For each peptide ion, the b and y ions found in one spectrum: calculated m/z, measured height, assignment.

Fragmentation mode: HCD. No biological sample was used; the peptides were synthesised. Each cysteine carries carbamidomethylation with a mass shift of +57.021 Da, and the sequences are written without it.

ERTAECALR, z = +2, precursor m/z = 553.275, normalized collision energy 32
175.119 | 72.02 [y1]
286.151 | 15.00 [b2]
359.240 | 4.00 [y3]
374.158 | 4.00 [b6^2]
409.677 | 6.00 [b7^2]
488.753 | 100.00 [y8^2]
519.271 | 24.00 [y4]
587.278 | 15.00 [b5]
648.313 | 20.00 [y5]
719.350 | 18.99 [y6]
747.309 | 7.00 [b6]
818.346 | 26.00 [b7]
820.398 | 41.99 [y7]
931.430 | 28.00 [b8]

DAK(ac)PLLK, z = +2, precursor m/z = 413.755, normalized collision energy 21
147.113 | 11.00 [y1]
187.071 | 22.00 [b2]
260.197 | 12.00 [y2]
320.723 | 32.01 [y5^2]
356.242 | 16.00 [y6^2]
357.177 | 49.00 [b3]
373.281 | 2.00 [y3]
454.230 | 1.00 [b4]
470.334 | 100.00 [y4]
567.314 | 3.00 [b5]
640.439 | 49.00 [y5]
680.398 | 4.00 [b6]
711.476 | 1.00 [y6]

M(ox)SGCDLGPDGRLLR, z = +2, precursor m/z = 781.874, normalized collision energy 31
175.119 | 29.00 [y1]
235.075 | 4.00 [b2]
288.203 | 3.00 [y2]
401.287 | 2.00 [y3]
442.259 | 3.00 [y8^2]
452.127 | 2.00 [b4]
498.801 | 100.00 [y9^2]
556.315 | 2.00 [y10^2]
567.154 | 11.00 [b5]
614.410 | 48.00 [y5]
664.841 | 8.00 [y12^2]
680.238 | 2.00 [b6]
708.357 | 10.00 [y13^2]
883.511 | 2.00 [y8]
949.339 | 6.00 [b9]
996.595 | 5.00 [y9]
1388.630 | 6.00 [b13]

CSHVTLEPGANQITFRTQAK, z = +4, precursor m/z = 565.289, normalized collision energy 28
147.113 | 3.00 [y1]
218.150 | 2.00 [y2]
293.126 | 3.00 [b5^2]
349.668 | 4.00 [b6^2]
385.129 | 5.00 [b3]
414.189 | 7.00 [b7^2]
426.240 | 1.00 [y7^2]
477.928 | 100.00 [y13^3]
482.782 | 2.00 [y8^2]
484.197 | 10.00 [b4]
546.812 | 2.00 [y9^2]
585.245 | 16.00 [b5]
603.357 | 1.00 [y5]
603.833 | 12.00 [y10^2]
639.352 | 8.00 [y11^2]
667.862 | 29.00 [y12^2]
698.329 | 18.01 [b6]
716.389 | 99.02 [y13^2]
750.426 | 2.00 [y6]
780.910 | 1.00 [y14^2]
827.372 | 23.00 [b7]
851.473 | 6.00 [y7]
964.557 | 3.00 [y8]

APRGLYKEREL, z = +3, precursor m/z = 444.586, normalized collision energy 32
132.102 | 5.00 [y1]
248.156 | 2.00 [b5^2]
325.198 | 2.00 [b3]
329.687 | 3.00 [b6^2]
337.695 | 13.00 [y5^2]
382.220 | 5.00 [b4]
393.735 | 2.00 [b7^2]
417.246 | 18.01 [y3]
419.227 | 9.00 [y6^2]
458.256 | 3.00 [b8^2]
495.304 | 54.98 [b5]
504.280 | 3.00 [y8^2]
536.307 | 2.00 [b9^2]
546.288 | 100.00 [y4]
582.330 | 6.00 [y9^2]
600.828 | 5.00 [b10^2]
630.857 | 64.01 [y10^2]
658.367 | 50.00 [b6]
674.383 | 62.01 [y5]
786.462 | 3.00 [b7]
837.446 | 11.00 [y6]
1007.552 | 2.00 [y8]

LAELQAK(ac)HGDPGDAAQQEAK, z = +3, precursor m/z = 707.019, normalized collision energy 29
147.113 | 11.00 [y1]
185.128 | 97.02 [b2]
218.150 | 13.00 [y2]
314.171 | 60.99 [b3]
347.193 | 11.00 [y3]
427.255 | 9.00 [b4]
475.251 | 14.00 [y4]
507.746 | 56.01 [y10^2]
553.285 | 13.00 [b10^2]
555.314 | 6.00 [b5]
565.260 | 2.00 [y11^2]
603.310 | 16.00 [y5]
662.300 | 40.99 [y13^2]
674.347 | 30.00 [y6]
745.384 | 34.01 [y7]
747.353 | 18.01 [y14^2]
782.871 | 38.99 [y15^2]
846.900 | 34.01 [y16^2]
860.411 | 16.00 [y8]
903.442 | 75.00 [y17^2]
917.432 | 22.00 [y9]
967.964 | 75.00 [y18^2]
1003.482 | 58.01 [y19^2]
1014.485 | 100.00 [y10]
1105.564 | 35.01 [b10]
1129.512 | 6.00 [y11]
1186.533 | 22.00 [y12]
1323.592 | 15.00 [y13]

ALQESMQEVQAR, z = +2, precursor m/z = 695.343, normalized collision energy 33
175.119 | 20.00 [y1]
185.128 | 34.01 [b2]
246.156 | 24.00 [y2]
313.187 | 28.00 [b3]
365.696 | 1.00 [y6^2]
374.215 | 41.99 [y3]
431.216 | 2.00 [y7^2]
442.230 | 9.00 [b4]
473.283 | 38.99 [y4]
529.262 | 4.00 [b5]
602.326 | 47.00 [y5]
660.302 | 2.00 [b6]
730.384 | 62.01 [y6]
861.425 | 46.00 [y7]
917.403 | 2.00 [b8]
948.457 | 100.00 [y8]
1016.472 | 2.00 [b9]
1077.499 | 83.98 [y9]
1144.530 | 1.00 [b10]
1205.558 | 24.00 [y10]
1318.642 | 2.00 [y11]

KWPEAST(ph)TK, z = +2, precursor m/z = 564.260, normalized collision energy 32
147.113 | 8.17 [y1]
248.160 | 9.19 [y2]
315.182 | 26.53 [b2]
407.173 | 10.20 [y7^2]
500.213 | 3.06 [y8^2]
516.207 | 3.06 [y4]
587.244 | 10.20 [y5]
612.314 | 2.04 [b5]
813.339 | 100.00 [y7]
981.408 | 2.04 [b8]
999.418 | 11.22 [y8]

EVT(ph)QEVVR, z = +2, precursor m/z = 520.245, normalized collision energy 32
175.119 | 45.00 [y1]
229.118 | 12.00 [b2]
274.187 | 39.99 [y2]
315.682 | 4.00 [y5^2]
373.256 | 54.00 [y3]
410.132 | 2.00 [b3]
502.298 | 100.00 [y4]
630.357 | 42.99 [y5]
811.371 | 7.00 [y6]

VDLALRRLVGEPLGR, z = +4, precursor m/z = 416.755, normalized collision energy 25
215.103 | 2.00 [b2]
221.642 | 6.00 [y4^2]
232.140 | 6.00 [y2]
345.224 | 3.00 [y3]
408.247 | 2.00 [b11^3]
442.277 | 4.00 [y4]
446.277 | 2.00 [y12^3]
483.972 | 27.00 [y13^3]
522.314 | 100.00 [y14^3]
547.346 | 1.00 [b10^2]
611.867 | 15.00 [b11^2]
660.393 | 2.00 [b12^2]

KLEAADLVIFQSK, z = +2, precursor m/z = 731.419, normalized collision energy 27
234.145 | 50.00 [y2]
242.186 | 33.33 [b2]
362.203 | 16.66 [y3]
371.229 | 16.66 [b3]
509.272 | 66.65 [y4]
513.303 | 16.66 [b5]
622.356 | 50.00 [y5]
628.330 | 33.33 [b6]
721.424 | 33.33 [y6]
741.414 | 16.66 [b7]
834.508 | 33.33 [y7]
840.483 | 50.00 [b8]
949.535 | 50.00 [y8]
953.567 | 50.00 [b9]
1020.572 | 50.00 [y9]
1091.609 | 50.00 [y10]
1100.635 | 33.33 [b10]
1220.652 | 100.00 [y11]
1228.694 | 16.66 [b11]
1333.736 | 50.00 [y12]